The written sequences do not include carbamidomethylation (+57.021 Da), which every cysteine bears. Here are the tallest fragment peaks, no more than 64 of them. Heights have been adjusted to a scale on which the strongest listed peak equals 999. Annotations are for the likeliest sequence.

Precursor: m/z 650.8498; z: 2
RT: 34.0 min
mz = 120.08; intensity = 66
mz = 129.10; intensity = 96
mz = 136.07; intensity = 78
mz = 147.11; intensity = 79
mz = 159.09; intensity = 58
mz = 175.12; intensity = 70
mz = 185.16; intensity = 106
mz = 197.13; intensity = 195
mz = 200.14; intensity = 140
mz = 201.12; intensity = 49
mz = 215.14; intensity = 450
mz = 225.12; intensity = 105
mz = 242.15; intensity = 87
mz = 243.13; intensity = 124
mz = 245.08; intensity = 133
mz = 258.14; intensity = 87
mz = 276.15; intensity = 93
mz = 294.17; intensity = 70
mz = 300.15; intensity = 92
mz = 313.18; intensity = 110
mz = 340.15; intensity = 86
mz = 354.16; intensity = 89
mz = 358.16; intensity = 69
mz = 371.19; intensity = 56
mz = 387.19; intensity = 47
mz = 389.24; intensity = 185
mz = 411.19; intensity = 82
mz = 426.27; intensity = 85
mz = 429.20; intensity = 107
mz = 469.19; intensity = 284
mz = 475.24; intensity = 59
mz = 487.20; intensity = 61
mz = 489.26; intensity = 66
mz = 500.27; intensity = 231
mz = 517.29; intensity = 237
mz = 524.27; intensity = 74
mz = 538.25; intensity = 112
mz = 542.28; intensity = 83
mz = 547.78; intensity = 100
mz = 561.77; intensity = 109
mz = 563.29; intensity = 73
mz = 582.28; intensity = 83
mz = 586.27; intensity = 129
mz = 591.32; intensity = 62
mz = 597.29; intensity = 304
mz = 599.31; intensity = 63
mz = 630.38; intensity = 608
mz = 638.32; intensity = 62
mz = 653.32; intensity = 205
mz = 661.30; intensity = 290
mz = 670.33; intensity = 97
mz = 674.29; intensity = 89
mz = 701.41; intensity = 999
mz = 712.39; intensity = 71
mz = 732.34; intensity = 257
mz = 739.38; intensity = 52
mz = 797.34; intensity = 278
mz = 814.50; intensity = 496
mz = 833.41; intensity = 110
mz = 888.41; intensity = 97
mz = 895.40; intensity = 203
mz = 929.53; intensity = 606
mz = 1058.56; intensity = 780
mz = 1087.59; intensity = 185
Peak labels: y_1-H2O+ = 129.10, y_1+ = 147.11, a_2+ = 215.14, b_2-H2O+ = 225.12, internal LQ = 242.15, b_2+ = 243.13, internal ED = 245.08, y_2-H2O+ = 258.14, y_2+ = 276.15, internal DLA = 300.15, internal ALQ = 313.18, internal IED-H2O = 340.15, b_3-H2O+ = 354.16, internal IED = 358.16, internal QIE = 371.19, y_3+ = 389.24, internal LALQ = 426.27, internal EDLA = 429.20, b_4-H2O+ = 469.19, b_4+ = 487.20, y_4-NH3+ = 500.27, y_4+ = 517.29, b_5-H2O+ = 582.28, y_5+ = 630.38, y_6+ = 701.41, y_7+ = 814.50, y_8+ = 929.53, y_9+ = 1058.56
Candidate: EIEDLALQIEK (prob. 99%)
PTMs: none
Elemental formula: C57H97N13O21
Bond coverage: 9 of 10
Protein: Uncharacterized protein (PPAR00522_LOCUS1220, A0A7S0UJY1)
Protein positions: 173-183
Neutral mass: 1299.685 Da
Residues the ladder does not order: E1-I2

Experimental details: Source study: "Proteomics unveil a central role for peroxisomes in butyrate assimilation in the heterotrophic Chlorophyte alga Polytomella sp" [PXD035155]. Species of origin: Polytomella sp. SAG 198.80. Total cell proteins stacked in 12% SDS-PAGE, in-gel trypsin digestion; nanoLC-MS/MS on Ultimate 3000 RSLCnano with C18 column (80 min gradient) and Q Exactive HF; label-free MS1 quantification. Conditions of this sample: strain: SAG 198.80; material: cells; medium: HAP medium with acetate (1 gC/L); time: exponential growth phase. The digesting enzyme was trypsin. Instrument used: Q Exactive HF.